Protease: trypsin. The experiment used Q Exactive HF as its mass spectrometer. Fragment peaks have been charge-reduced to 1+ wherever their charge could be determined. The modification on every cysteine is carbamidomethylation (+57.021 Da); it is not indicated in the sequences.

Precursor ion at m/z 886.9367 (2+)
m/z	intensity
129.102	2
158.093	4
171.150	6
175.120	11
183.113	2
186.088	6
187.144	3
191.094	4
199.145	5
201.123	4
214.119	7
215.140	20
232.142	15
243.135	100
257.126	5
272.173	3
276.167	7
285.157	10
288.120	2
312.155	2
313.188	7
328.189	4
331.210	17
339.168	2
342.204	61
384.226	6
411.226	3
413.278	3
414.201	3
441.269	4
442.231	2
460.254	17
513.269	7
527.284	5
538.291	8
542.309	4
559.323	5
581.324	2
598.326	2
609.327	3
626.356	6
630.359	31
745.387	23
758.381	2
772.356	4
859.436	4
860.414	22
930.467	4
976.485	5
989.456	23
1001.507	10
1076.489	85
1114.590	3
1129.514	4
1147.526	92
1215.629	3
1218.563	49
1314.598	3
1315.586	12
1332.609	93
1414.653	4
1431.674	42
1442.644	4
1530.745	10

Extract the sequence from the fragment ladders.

Precursor m/z 886.9367 at 2+ works out to 1771.859 Da neutral mass.

The y-ion series, read from the C-terminus, with a start of 19.018 (water plus a proton):
y1 175.120: +156.102 = R
y2 232.142: +57.022 = G
y3 331.210: +99.068 = V
y4 460.254: +129.044 = E
y5 559.323: +99.069 = V
y6 630.359: +71.036 = A
y7 745.387: +115.028 = D
y8 860.414: +115.027 = D
y9 989.456: +129.042 = E
y10 1076.489: +87.033 = S
y11 1147.526: +71.037 = A
y12 1218.563: +71.037 = A
y13 1332.609: +114.046 = N
y14 1431.674: +99.065 = V
y15 1530.745: +99.071 = V
Between the last y ion and the whole peptide (MH+): 242.12 = maybe E + L/I, or K + N, or N + Q; order not shown

Reading the b ions from the N-terminus, with a proton (1.007) as the start:
b2 243.135: +242.128 = maybe E + L/I, or K + N; order not shown
b3 342.204: +99.069 = V
b4 441.269: +99.065 = V
b6 626.356: +185.087 = maybe A + N, or G + Q; order not shown

That gives {242.128}VVNAASEDDAVEVGR; these steps do not settle the rest.

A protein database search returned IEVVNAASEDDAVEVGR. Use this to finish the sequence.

242.128 Da is IE, whose residues add up to 242.127.
Whole peptide: calculated 1771.859 Da, measured 1771.859.

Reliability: 0.99
Peak identities: 175.120 y1 | 232.142 y2 | 331.210 y3 | 460.254 y4 | 559.323 y5 | 630.359 y6 | 745.387 y7 | 860.414 y8 | 989.456 y9 | 1076.489 y10 | 1147.526 y11 | 1218.563 y12 | 1332.609 y13 | 1431.674 y14 | 1530.745 y15 | 243.135 b2 | 342.204 b3 | 441.269 b4 | 626.356 b6 | 158.093 y1-NH3 | 1129.514 y11-H2O | 1314.598 y13-H2O | 1315.586 y13-NH3 | 1414.653 y14-NH3 | 538.291 b5-NH3 | 609.327 b6-NH3 | 215.140 a2 | 413.278 a4 | 171.150 internal-VV-CO | 186.088 internal-NA | 199.145 internal-VV | 214.119 internal-VN | 257.126 internal-NAA | 285.157 internal-VNA | 288.120 internal-ASE | 313.188 internal-VVN | 328.189 internal-EVV | 384.226 internal-VVNA | 442.231 internal-EVVN